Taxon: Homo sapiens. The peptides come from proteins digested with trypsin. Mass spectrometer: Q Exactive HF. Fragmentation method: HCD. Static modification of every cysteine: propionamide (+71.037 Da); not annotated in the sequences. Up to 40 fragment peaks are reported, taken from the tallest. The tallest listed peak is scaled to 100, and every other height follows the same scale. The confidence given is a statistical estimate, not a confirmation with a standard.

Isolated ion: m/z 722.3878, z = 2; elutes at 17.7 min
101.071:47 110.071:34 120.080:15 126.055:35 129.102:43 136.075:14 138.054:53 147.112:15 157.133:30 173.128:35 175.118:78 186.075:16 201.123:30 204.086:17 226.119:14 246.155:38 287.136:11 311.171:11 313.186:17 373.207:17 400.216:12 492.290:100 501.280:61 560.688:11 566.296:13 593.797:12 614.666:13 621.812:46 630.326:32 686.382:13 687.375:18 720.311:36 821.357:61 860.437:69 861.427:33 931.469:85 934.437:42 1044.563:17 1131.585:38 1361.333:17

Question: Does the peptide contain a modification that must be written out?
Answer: Modifications to report: none.

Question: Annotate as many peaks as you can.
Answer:
101.071,imm(Q)
157.133,a2+
175.118,y1+
313.186,b3+
400.216,b4+
501.280,y4+
566.296,y10++
621.812,y11-NH3++
630.326,y11++
686.382,y6+
860.437,y7+
931.469,y8+
1044.563,y9+
1131.585,y10+

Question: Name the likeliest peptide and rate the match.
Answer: ALQSLACGKPTQR
Confidence: confident, 99%

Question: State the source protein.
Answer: Cullin-3 (CUL3, Q13618), residues 630 to 642.

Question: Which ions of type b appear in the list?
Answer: b3 and b4.

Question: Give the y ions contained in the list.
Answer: y1, y4, y6, y7, y8, y9, y10 and y11.

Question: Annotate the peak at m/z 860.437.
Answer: The signal at m/z 860.437 is annotated y7+: the last 7 residues (CGKPTQR), charge 1+.